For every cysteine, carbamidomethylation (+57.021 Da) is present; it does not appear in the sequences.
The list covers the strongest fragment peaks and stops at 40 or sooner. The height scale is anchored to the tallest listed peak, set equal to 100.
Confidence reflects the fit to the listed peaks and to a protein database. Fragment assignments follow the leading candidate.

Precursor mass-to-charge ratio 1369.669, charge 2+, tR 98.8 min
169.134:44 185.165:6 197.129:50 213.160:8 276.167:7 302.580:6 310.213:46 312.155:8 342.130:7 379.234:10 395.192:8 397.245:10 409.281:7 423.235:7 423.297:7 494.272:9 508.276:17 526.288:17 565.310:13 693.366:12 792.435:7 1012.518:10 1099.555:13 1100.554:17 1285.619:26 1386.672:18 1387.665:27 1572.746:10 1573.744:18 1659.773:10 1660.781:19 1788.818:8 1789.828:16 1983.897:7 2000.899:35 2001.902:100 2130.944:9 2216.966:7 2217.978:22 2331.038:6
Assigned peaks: 276.167 [y2 +TR] | 423.235 [y3 +F] | 494.272 [y4 +A] | 565.310 [y5 +A] | 693.366 [y6 +Q] | 792.435 [y7 +V] | 1012.518 [y9 +GY] | 1099.555 [y10 +S] | 1285.619 [y12 +GE] | 1386.672 [y13 +T] | 1572.746 [y14 +W] | 1659.773 [y15 +S] | 1788.818 [y16 +E] | 2000.899 [y18 +PD] | 2216.966 [y20 +SE] | 213.160 [b2 +IV] | 310.213 [b3 +P] | 409.281 [b4 +V] | 185.165 [a2] | 342.130 [int(EPD)] | 397.245 [int(PVLS)] | 526.288 [int(PVLSE)] | 1100.554 [y10 isotope] | 1387.665 [y13 isotope] | 1660.781 [y15 isotope] | 1789.828 [y16 isotope]
Suggested sequence: IVPVLSEPDESWTGESGYVQAAFTR (near certain)
Modified residues: none
Share of listed intensity explained: 54%
Source protein: Fruit protein pKIWI502 family (KK1_007795, A0A151U738)
Protein positions: 227-251
Protein's organism: Cajanus cajan
Order not fixed by the main ion series: I1-V2, S6-E7, P8-D9, G14-E15, G17-Y18, T24-R25

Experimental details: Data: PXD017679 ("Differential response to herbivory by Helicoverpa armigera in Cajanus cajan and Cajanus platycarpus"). The sample material stems from Cajanus cajan. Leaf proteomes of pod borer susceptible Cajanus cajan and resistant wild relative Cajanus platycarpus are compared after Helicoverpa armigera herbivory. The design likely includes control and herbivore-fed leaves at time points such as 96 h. The sample: material: leaf. The proteins were cleaved with trypsin. Acquisition was done on Q Exactive HF.